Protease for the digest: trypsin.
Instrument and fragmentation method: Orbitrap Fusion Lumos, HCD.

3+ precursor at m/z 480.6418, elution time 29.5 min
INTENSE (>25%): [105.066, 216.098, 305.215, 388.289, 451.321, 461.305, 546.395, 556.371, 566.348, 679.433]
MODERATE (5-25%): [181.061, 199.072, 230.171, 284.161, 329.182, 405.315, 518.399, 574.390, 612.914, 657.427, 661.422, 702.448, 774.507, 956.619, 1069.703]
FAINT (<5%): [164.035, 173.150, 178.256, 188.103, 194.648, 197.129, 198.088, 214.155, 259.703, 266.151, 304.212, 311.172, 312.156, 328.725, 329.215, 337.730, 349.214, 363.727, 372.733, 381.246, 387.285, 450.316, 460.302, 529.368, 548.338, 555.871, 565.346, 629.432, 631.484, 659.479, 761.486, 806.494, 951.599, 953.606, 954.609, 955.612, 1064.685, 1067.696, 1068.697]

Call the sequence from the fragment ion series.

In neutral form, the 3+ precursor at m/z 480.6418 has a mass of 1438.904 Da.

y series, read from the C-terminus, starting from water plus a proton (19.018):
y1 451.321: +432.303 = K(+304.21)
y2 566.348: +115.027 = D
y3 679.433: +113.085 = L/I
From the final y ion to the whole peptide (MH+): 760.48 = an open gap

The b ladder begins at 1.007 (a proton) and is read from the N-terminus:
b2 216.098: +215.091 = a gap that fits N + T, or Q + S (order open)
b3 329.182: +113.084 = L/I
b4 761.486: +432.304 = K(+304.21)
From the last b ion up to MH+ less water: 660.41 = an open gap

That gives <gap 215.091>LK[TMTpro]LDK[TMTpro]; these steps do not settle the rest. Leu and Ile weigh the same, so both are written L.

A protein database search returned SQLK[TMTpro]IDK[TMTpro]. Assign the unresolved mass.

215.091: SQ, 215.091 by calculation
Total: 1438.900 Da calculated, 1438.904 Da from the precursor.

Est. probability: 0.99
Fragment matches:
- a2, 188.103
- b2-18, 198.088
- b2-17, 199.072
- b2, 216.098
- intact tag, 305.215
- b3-18, 311.172
- b3-17, 312.156
- b3, 329.182
- b4-17^2+, 372.733
- b4^2+, 381.246
- y1, 451.321
- LK[TMTpro]-28 internal, 518.399
- LK[TMTpro] internal, 546.395
- y2-18, 548.338
- y4^2+, 556.371
- y2, 566.348
- y5^2+, 612.914
- LK[TMTpro]I internal, 659.479
- y3-18, 661.422
- y3, 679.433
- b4, 761.486
- LK[TMTpro]ID internal, 774.507